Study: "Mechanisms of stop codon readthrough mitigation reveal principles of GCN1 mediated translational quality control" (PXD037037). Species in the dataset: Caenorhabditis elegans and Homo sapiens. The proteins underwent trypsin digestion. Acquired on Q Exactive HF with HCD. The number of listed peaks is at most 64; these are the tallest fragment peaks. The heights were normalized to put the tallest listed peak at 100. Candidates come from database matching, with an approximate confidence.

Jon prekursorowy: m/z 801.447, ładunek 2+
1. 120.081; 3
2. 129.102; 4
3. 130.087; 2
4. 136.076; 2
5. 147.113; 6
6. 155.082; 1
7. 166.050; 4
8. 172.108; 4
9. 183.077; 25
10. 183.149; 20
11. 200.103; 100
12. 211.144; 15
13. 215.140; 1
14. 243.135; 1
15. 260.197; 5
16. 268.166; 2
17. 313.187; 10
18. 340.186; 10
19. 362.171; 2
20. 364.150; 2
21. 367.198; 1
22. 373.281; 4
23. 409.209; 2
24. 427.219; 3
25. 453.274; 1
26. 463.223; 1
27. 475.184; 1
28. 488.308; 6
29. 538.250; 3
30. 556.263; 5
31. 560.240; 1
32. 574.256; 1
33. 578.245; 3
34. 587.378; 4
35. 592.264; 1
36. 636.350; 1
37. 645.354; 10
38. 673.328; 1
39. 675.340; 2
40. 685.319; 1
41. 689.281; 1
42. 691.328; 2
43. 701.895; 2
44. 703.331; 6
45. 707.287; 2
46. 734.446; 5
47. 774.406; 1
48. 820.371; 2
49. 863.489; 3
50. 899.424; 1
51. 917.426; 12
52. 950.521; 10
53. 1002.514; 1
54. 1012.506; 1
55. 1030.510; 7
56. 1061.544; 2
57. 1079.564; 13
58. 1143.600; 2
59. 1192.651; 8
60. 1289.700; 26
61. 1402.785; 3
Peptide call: AQLPLESEFVDILK 0.99
Molecular formula: C74H120N16O23
Share of listed intensity explained: 85%
Backbone bonds with an ion: 12 of 13
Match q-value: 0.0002
Protein: SH3 domain-containing protein (eps-8, A0A4V6M3U0)
Position in protein: 334-347
Order not fixed by the main ion series: A1-Q2
Ion assignments:
1. 120.081; 3 imm(F)
2. 129.102; 4 y1-H2O
3. 130.087; 2 y1-NH3
4. 136.076; 2 ?
5. 147.113; 6 y1
6. 155.082; 1 ?
7. 166.050; 4 ?
8. 172.108; 4 a2
9. 183.077; 25 b2-NH3
10. 183.149; 20 int. LP-CO
11. 200.103; 100 b2
12. 211.144; 15 int. LP
13. 215.140; 1 int. LE-CO
14. 243.135; 1 int. LE
15. 260.197; 5 y2
16. 268.166; 2 ?
17. 313.187; 10 b3
18. 340.186; 10 int. PLE
19. 362.171; 2 int. FVD
20. 364.150; 2 int. SEF
21. 367.198; 1 ?
22. 373.281; 4 y3
23. 409.209; 2 ?
24. 427.219; 3 int. PLES
25. 453.274; 1 int. LPLE
26. 463.223; 1 int. SEFV
27. 475.184; 1 ?
28. 488.308; 6 y4
29. 538.250; 3 ?
30. 556.263; 5 int. PLESE
31. 560.240; 1 ?
32. 574.256; 1 ?
33. 578.245; 3 ?
34. 587.378; 4 y5
35. 592.264; 1 ?
36. 636.350; 1 y11-H2O^2
37. 645.354; 10 y11^2
38. 673.328; 1 ?
39. 675.340; 2 ?
40. 685.319; 1 ?
41. 689.281; 1 ?
42. 691.328; 2 ?
43. 701.895; 2 y12^2
44. 703.331; 6 int. PLESEF
45. 707.287; 2 ?
46. 734.446; 5 y6
47. 774.406; 1 ?
48. 820.371; 2 ?
49. 863.489; 3 y7
50. 899.424; 1 ?
51. 917.426; 12 ?
52. 950.521; 10 y8
53. 1002.514; 1 ?
54. 1012.506; 1 ?
55. 1030.510; 7 ?
56. 1061.544; 2 y9-H2O
57. 1079.564; 13 y9
58. 1143.600; 2 ?
59. 1192.651; 8 y10
60. 1289.700; 26 y11
61. 1402.785; 3 y12